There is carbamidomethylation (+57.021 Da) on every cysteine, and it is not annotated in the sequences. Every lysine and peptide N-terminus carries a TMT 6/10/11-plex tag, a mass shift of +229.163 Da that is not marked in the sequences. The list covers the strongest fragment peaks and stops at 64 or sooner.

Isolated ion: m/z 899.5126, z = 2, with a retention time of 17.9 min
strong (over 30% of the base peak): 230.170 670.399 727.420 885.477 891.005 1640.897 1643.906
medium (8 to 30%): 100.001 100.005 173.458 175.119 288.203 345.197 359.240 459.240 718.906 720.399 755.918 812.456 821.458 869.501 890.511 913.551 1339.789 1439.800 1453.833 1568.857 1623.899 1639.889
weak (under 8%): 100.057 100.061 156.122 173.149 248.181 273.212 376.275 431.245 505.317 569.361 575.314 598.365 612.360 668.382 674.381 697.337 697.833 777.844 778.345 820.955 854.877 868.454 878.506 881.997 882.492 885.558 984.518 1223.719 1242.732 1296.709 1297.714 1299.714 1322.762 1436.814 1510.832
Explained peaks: 175.119: y1 +R; 288.203: y2 +L; 359.240: y3 +A; 575.314: y5 +SE; 674.381: y6 +V; 885.477: y8 +PN; 1242.732: y9 +K; 1339.789: y10 +P; 670.399: y10(2+); 1453.833: y11 +N; 727.420: y11(2+); 345.197: b1 +D; 459.240: b2 +N; 913.551: b4 +PK; 1223.719: b7 +PNV; 612.360: b7(2+); 1439.800: b9 +SE; 720.399: b9(2+); 1510.832: b10 +A; 755.918: b10(2+); 1623.899: b11 +L; 812.456: b11(2+); 868.454: y8-NH3; 1322.762: y10-NH3; 1436.814: y11-NH3; 718.906: y11-NH3(2+); 431.245: a2; 885.558: a4; 890.511: precursor-H2O(2+); 891.005: precursor-NH3(2+); 569.361: int. NPK; 230.170: intact tag
Proposed peptide: DNPKPNVSEALR
Certainty: 99%
Next best: none
Mods: only the fixed ones
Formula: C72[13C]8H134N20[15N]2O24
Calculated monoisotopic mass: 1797.0150 Da
Precursor mass error: -2.4 ppm
Bonds covered: 9 of 11
From protein: Alpha-ketoglutarate dehydrogenase component 4 (KGD4, P82909)
Organism: Homo sapiens
Neutral mass: 1797.011 Da

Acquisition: The sample originates from Homo sapiens. Recorded for this sample: material: sperm from semen; clinical group: normal. Digestion of the proteins employed trypsin. Data were collected with HCD fragmentation on Orbitrap Fusion.